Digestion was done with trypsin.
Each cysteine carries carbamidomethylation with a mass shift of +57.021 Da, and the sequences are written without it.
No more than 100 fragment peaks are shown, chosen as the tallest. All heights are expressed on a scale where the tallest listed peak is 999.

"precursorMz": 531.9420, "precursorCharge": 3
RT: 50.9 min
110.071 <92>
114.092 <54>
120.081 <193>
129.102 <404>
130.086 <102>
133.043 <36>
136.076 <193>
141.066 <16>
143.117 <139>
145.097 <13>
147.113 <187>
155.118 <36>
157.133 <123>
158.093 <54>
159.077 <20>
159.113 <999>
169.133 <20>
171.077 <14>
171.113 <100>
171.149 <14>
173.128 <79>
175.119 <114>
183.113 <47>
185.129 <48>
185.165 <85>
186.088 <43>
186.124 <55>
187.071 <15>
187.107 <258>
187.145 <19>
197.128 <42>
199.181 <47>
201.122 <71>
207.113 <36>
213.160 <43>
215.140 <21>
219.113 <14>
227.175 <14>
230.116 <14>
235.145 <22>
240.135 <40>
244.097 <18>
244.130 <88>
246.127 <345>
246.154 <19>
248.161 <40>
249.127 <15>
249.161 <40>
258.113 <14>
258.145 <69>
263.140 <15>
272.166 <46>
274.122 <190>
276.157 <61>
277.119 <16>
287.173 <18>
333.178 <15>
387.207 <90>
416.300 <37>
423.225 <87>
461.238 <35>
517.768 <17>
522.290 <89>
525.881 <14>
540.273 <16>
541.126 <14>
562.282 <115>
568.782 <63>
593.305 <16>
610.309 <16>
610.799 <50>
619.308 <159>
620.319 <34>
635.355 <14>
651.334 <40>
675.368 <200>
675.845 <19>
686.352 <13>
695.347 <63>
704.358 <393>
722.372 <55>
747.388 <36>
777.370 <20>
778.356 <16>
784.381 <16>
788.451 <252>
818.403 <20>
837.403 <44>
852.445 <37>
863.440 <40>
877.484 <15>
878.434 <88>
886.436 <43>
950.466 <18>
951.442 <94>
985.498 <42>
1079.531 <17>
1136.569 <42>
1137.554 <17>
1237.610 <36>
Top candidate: SVGLTGKNDAEVFEK [very high, 99%]
Chemical formula: C69H112N18O25
Theoretical neutral mass: 1592.8046 Da
Precursor mass error: -0.3 ppm
Precursor neutral mass: 1592.804 Da
Fragment assignments: 159.11 is a2, 129.10 is y1-H2O, 704.36 is y13++, 187.11 is b2, 120.08 is imm. F, 147.11 is y1, 619.31 is y11++, 143.12 is internal GL-CO, 130.09 is y1-NH3, 171.11 is internal GL, 951.44 is y8, 522.29 is y4, 244.13 is b3, 423.23 is y3, 258.15 is y2-H2O, 695.35 is y13-H2O++, 568.78 is y10++, 276.16 is y2, 722.37 is y6, 186.12 is internal GK, 610.80 is y11-NH3++, 837.40 is y7, 197.13 is internal LT-H2O, 1136.57 is y10, 651.33 is y5, 1237.61 is y11, 215.14 is internal LT, 159.08 is internal TG, 675.85 is y12++, 187.15 is internal LT-CO, 287.17 is internal TGK, 1079.53 is y9, 540.27 is y9++, 610.31 is y11-H2O++, 141.07 is internal TG-H2O, 277.12 is internal FE, 187.07 is internal DA